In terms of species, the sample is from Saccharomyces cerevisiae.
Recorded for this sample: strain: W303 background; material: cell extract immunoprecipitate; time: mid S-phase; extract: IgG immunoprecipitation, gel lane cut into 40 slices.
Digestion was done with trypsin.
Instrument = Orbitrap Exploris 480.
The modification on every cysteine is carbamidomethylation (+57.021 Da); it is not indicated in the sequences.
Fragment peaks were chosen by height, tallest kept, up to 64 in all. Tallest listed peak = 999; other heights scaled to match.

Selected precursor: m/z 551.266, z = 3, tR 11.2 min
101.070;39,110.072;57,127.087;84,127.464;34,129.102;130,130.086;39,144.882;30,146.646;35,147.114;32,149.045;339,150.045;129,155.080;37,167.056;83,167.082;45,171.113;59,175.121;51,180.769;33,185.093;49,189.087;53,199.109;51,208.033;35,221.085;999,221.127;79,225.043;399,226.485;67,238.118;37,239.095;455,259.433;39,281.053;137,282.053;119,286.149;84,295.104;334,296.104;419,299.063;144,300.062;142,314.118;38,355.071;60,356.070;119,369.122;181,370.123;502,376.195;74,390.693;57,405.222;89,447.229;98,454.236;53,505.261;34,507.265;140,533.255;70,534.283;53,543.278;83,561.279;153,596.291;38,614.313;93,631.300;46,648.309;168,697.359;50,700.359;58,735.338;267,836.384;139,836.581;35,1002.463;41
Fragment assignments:
m/z 175.121: y1+ +R
m/z 376.195: y3+ +NS
m/z 447.229: y4+ +A
m/z 561.279: y5+ +N
m/z 648.309: y6+ +S
m/z 735.338: y7+ +S
m/z 836.384: y8+ +T
m/z 199.109: b2+ +TP
m/z 543.278: b6+
m/z 614.313: b7+ +A
m/z 454.236: b5-H2O+
m/z 697.359: b8-H2O+
m/z 171.113: a2+
Peptide matches:
  TPTTAAATTTSSNANSR	confident
Modified residues: none
Monoisotopic mass: 1650.7809 Da
Protein's organism: Saccharomyces cerevisiae
Measured neutral mass: 1650.776 Da